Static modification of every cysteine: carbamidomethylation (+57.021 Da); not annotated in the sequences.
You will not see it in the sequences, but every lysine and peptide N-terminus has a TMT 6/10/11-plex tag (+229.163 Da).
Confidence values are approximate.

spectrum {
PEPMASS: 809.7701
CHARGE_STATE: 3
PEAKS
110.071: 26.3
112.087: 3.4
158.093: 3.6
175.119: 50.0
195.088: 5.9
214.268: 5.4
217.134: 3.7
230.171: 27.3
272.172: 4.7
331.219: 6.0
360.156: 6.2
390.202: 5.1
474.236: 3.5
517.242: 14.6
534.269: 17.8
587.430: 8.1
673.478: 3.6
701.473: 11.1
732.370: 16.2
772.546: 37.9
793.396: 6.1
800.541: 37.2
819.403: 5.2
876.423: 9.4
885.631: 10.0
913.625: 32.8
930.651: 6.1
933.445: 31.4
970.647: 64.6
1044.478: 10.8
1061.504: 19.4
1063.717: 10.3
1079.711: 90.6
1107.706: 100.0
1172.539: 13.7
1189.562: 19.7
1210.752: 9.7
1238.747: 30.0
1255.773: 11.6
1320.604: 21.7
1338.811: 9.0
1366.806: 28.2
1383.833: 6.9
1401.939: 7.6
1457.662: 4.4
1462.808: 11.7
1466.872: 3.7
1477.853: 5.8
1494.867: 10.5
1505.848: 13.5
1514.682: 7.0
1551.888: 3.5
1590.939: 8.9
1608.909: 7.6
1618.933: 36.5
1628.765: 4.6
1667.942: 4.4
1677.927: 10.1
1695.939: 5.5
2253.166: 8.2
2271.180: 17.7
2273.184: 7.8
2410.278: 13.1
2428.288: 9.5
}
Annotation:
175.119  y_1 +R
534.269  y_4 +PFD
732.370  y_6 +PT
819.403  y_7 +S
876.423  y_8 +G
933.445  y_9 +G
1061.504  y_10 +Q
1189.562  y_11 +Q
1320.604  y_12 +M
1457.662  y_13 +H
1514.682  y_14 +G
587.430  b_1 +K
701.473  b_2 +N
800.541  b_3 +V
913.625  b_4 +L
970.647  b_5 +G
1107.706  b_6 +H
1238.747  b_7 +M
1366.806  b_8 +Q
1494.867  b_9 +Q
1551.888  b_10 +G
1608.909  b_11 +G
1695.939  b_12 +S
158.093  y_1-17
517.242  y_4-17
1044.478  y_10-17
1172.539  y_11-17
1677.927  b_12-18
673.478  a_2
772.546  a_3
885.631  a_4
1079.711  a_6
1210.752  a_7
1338.811  a_8
1466.872  a_9
1667.942  a_12
195.088  int(GH)
360.156  int(PFD)
110.071  H immonium
112.087  R-17 immonium
230.171  tag ion
Peptide matches:
1. KNVLGHMQQGGSPTPFDR (very high, 99%)
Chemical formula: C100[13C]8H173N29[15N]2O30S
Mass error: -0.4 ppm
Share of listed intensity explained: 80%
Species: Homo sapiens
Precursor neutral mass: 2426.288 Da

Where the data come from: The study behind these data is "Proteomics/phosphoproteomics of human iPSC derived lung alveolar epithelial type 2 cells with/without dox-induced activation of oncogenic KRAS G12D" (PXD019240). organism=Homo sapiens. Recorded for this sample: strain: iPSC line with NKX2-1 GFP and SFTPC tdTomato reporters; material: iPSC-derived alveolar epithelial type 2 cells; genotype: doxycycline-inducible KRAS G12D in AAVS1; extract: whole proteome; tmt mix: doxycycline vs vehicle. Enzyme used for proteolysis: trypsin. These spectra were measured on Q Exactive HF-X. Fragment peaks have been charge-reduced to 1+ wherever their charge could be determined.